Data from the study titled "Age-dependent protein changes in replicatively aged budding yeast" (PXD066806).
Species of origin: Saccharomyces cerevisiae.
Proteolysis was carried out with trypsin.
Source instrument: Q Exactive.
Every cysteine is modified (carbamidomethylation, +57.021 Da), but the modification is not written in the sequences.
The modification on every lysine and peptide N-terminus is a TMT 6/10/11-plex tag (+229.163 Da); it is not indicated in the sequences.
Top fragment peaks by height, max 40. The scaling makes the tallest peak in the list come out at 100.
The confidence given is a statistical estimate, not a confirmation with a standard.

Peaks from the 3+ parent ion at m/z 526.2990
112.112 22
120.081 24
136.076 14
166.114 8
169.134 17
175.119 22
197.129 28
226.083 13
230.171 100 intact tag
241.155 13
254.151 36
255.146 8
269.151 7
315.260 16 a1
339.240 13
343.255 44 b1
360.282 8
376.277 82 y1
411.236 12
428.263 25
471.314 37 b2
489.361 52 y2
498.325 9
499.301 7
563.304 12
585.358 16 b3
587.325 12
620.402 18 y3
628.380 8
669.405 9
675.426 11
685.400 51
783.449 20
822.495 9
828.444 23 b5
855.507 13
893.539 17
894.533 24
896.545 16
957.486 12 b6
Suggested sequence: IQNQDEMLK
Reliability: 0.75
Other candidates: IQNQDEMIK, probability 0.25
Neutral mass: 1575.875 Da